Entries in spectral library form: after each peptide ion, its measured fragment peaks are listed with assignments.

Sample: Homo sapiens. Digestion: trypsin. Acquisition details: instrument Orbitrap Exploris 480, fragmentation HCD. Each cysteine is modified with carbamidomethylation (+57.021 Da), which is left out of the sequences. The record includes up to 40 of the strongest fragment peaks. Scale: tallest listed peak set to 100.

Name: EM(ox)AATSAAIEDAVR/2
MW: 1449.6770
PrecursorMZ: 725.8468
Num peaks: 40
120.080 43
129.102 21
136.075 29
147.113 26
175.119 17 y1
187.143 20
196.059 20
215.102 30
217.098 21
247.106 24
259.075 45 b2-H2O
294.180 36
300.135 23
318.146 56
330.111 72 b3-H2O
348.121 38 b3
433.171 72
495.224 28
512.249 44
537.764 40
589.300 19 y5
611.318 23
702.369 24 y6
757.302 17
773.409 44 y7
930.364 35
931.356 47
931.485 39 y9
977.450 22
986.398 20
1001.393 68
1002.399 100
1032.537 84 y10
1033.523 44
1074.520 42
1103.565 24 y11
1115.475 18
1174.605 49 y12
1175.594 28
1180.650 23
Match confidence: 0.99

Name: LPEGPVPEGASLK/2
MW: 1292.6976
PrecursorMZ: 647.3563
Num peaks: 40
110.072 34
120.082 10
129.103 28 y1-H2O
130.087 19 y1-NH3
147.113 35 y1
169.134 14
175.120 18
183.150 16 a2
199.108 12
209.139 10
211.145 16 b2
215.141 11
217.082 11
227.103 13
237.135 25
260.198 9 y2
278.151 26
284.126 10 internal-PEG
302.115 10
325.189 13
329.157 16
396.226 14
453.676 9
467.262 17
532.265 100
576.316 15
590.815 59 y12++
619.364 9
630.251 16
638.316 10
701.386 56 y7
733.390 17
734.391 18
789.429 11
862.453 20
897.508 19 y9
954.519 42 y10
963.495 21
1083.568 26 y11
1180.550 20
Match confidence: 0.99

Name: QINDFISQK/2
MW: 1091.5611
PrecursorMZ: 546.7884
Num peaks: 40
120.081 35 imm(F)
129.066 28
129.103 48 y1-H2O
130.086 19 y1-NH3
136.076 42
147.113 52 y1
175.120 18
196.144 34
197.128 92
201.124 14 internal-IS
214.155 71 a2
216.099 15 internal-SQ
224.140 16 b2-H2O
225.125 18 b2-NH3
230.078 15 internal-ND
249.160 35
258.146 20 y2-NH3
275.173 22 y2
315.131 16
339.167 18 b3-NH3
362.203 100 y3
377.146 23 internal-NDF
420.220 29
453.208 16 b4-H2O
454.194 45 b4-NH3
475.288 37 y4
498.259 27
501.267 36
519.289 44
537.783 72 parent-H2O++
565.259 16
600.281 28 b5-H2O
622.357 35 y5
632.369 39
713.364 15 b6-H2O
737.384 31 y6
762.359 24
779.443 38
816.406 30
851.426 85 y7
Match confidence: 0.99

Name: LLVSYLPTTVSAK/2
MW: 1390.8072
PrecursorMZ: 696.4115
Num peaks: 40
110.072 13
120.081 10
129.102 6 y1-H2O
136.076 15 imm(Y)
155.081 6
169.061 12
175.120 9
186.087 29
187.109 5 internal-VS
199.181 58 a2
221.128 5
227.175 66 b2
285.155 6
305.184 7 y3
326.244 7 b3
332.161 10
369.174 7
372.206 30
375.234 9
477.275 9
646.347 19
647.360 6
662.312 10
686.839 6
687.342 7
703.399 84 y7
726.380 5
727.345 7
743.406 100
814.441 14
816.487 28 y8
826.418 6
862.427 8
885.477 13
979.546 16 y9
1000.508 11
1066.575 58 y10
1131.548 7
1165.644 31 y11
1180.935 6
Match confidence: 0.99